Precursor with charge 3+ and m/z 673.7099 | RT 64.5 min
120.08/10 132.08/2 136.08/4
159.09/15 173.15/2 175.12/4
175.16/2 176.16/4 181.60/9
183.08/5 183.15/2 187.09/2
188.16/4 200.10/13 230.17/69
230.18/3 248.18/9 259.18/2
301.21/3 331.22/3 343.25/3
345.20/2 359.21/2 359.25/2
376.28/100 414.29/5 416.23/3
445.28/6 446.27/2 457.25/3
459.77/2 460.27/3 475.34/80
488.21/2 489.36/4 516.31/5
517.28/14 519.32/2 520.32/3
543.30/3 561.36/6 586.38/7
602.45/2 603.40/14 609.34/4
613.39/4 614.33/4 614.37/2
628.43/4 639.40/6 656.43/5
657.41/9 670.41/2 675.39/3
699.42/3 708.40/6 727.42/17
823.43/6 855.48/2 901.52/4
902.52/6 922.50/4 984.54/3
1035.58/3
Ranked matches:
1. [TMT6plex]-TADPLWALVDVYGLTR (firm, 99%)
Formula: C91[13C]4H148N21[15N]O26
Monoisotopic mass: 2018.1040 Da
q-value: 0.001
From protein: E3 ubiquitin-protein ligase NEURL1 (Neurl1, A0A8I5ZN22)
Organism: Rattus norvegicus
Neutral mass: 2018.108 Da
Annotation:
m/z 230.17: intact tag
m/z 727.42: b5
m/z 159.09: imm W
m/z 517.28: b3
m/z 823.43: y7
m/z 708.40: y6
m/z 922.50: y8
m/z 175.12: y1
m/z 614.33: b4
m/z 609.34: y5
m/z 136.08: imm Y
m/z 699.42: a5
m/z 1035.58: y9
m/z 984.54: b7
m/z 331.22: b1
m/z 446.27: y4

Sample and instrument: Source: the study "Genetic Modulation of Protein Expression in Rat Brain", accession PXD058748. The sample was sourced from Rattus norvegicus. Enzyme used for proteolysis: trypsin. Acquisition: HCD on Orbitrap Fusion.